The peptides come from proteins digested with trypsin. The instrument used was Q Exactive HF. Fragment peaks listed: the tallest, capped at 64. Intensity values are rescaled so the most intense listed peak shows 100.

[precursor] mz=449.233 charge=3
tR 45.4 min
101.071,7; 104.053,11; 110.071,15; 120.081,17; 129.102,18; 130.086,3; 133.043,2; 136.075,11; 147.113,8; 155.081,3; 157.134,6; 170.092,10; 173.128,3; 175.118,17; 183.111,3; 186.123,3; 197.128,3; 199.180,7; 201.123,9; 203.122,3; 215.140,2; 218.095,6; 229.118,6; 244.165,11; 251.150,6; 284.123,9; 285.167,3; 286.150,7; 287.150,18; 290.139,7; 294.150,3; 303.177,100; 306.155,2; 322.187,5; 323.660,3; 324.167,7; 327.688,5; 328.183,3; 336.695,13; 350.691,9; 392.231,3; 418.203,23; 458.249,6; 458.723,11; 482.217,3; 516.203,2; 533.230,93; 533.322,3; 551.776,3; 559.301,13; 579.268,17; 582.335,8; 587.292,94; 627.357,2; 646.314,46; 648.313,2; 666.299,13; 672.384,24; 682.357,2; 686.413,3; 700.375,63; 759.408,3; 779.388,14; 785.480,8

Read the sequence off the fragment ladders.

Since the precursor at m/z 449.233 has charge 3+, its neutral mass is 1344.677 Da.

y series | from C-terminus | start H2O + H+ (19.018):
y1 175.118: +156.100 = R
y2 303.177: +128.059 = Q
y3 418.203: +115.026 = D
y4 533.230: +115.027 = D
y5 646.314: +113.084 = L/I
From the final y ion to the full peptide (MH+): 699.37 = an unresolved gap

b ions, from the N-terminus, starting at a proton (1.007):
b? 458.249: +457.242 = an unresolved gap
b? 587.292: +129.043 = E
b? 700.375: +113.083 = L/I

Sequence with mass gaps: [gap 457.242]ELLDDQR. Each L may be isoleucine.

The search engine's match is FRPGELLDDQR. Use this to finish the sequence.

FRPG accounts for the 457.242 gap (calc. 457.244).
Calculated mass 1344.679 Da; observed 1344.677 Da.

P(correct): 99%
Labelled peaks: 101.071 [Imm-Q], 120.081 [Imm-F], 155.081 [internal-PG], 175.118 [y1], 201.123 [internal-LD-CO], 229.118 [internal-LD], 284.123 [internal-PGE], 285.167 [y2-H2O], 286.150 [y2-NH3], 287.150 [b2-NH3], 294.150 [b5²⁺], 303.177 [y2], 323.660 [y5²⁺], 350.691 [b6²⁺], 418.203 [y3], 458.249 [b4], 516.203 [y4-NH3], 533.230 [y4], 559.301 [a5], 587.292 [b5], 646.314 [y5], 672.384 [a6], 700.375 [b6]
Likely also present: NMSVHLSPC[Carbamidomethyl]FR (3+), giving 322.187 [y2], 482.217 [y3], 579.268 [y4], 666.299 [y5], 779.388 [y6]